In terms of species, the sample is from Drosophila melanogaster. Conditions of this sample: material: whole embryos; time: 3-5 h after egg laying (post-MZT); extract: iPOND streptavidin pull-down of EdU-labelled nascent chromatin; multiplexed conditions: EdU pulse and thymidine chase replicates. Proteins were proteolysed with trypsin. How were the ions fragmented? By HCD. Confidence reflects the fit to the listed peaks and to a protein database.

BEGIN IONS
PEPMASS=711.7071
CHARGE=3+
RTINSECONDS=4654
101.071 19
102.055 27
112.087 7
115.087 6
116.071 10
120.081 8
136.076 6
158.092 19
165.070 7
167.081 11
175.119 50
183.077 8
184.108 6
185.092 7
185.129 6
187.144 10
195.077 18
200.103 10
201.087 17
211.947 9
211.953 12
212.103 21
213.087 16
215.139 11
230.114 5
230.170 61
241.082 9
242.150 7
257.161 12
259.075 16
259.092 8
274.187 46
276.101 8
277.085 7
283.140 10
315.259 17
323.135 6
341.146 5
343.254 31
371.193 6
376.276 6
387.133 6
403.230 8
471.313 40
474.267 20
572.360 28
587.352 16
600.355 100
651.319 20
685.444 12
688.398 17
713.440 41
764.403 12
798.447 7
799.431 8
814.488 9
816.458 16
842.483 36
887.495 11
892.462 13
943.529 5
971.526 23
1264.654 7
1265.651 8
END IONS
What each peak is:
175.119	y1 +R
274.187	y2 +V
403.230	y3 +E
474.267	y4 +A
587.352	y5 +I
688.398	y6 +T
816.458	y7 +Q
887.495	y8 +A
343.254	b1 +(tmt)-I
471.313	b2 +Q
600.355	b3 +E
713.440	b4 +I
842.483	b5 +E
971.526	b6 +E
158.092	y1-NH3
257.161	y2-NH3
798.447	y7-H2O
799.431	y7-NH3
315.259	a1
572.360	a3
685.444	a4
814.488	a5
943.529	a6
183.077	int. AE-H2O
185.129	int. IA
187.144	int. TI-CO
200.103	int. QA
201.087	int. AE
212.103	int. QT-H2O
215.139	int. TI
230.114	int. QT
241.082	int. EE-H2O
259.075	int. EM(ox)-H2O
259.092	int. EE
276.101	int. M(ox)Q
277.085	int. EM(ox)
371.193	int. QEI
101.071	Q immonium
102.055	E immonium
112.087	R-NH3 immonium
230.170	cleaved tag
Candidate sequences:
- (tmt)-IQEIEEM(ox)QAQTIAEVR: 0.99
Modifications: a TMT 6/10/11-plex tag on the N-terminus and oxidation on M7; Molecular formula: C87[13C]4H154N23[15N]O32S; Precursor error: +0.4 ppm; Cleavages seen: 14 of 15; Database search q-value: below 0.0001; Protein: Nuclear autoantigenic sperm protein homolog (Nasp, Q9I7K6); Species: Drosophila melanogaster; Residues the ladder does not order: M7-Q8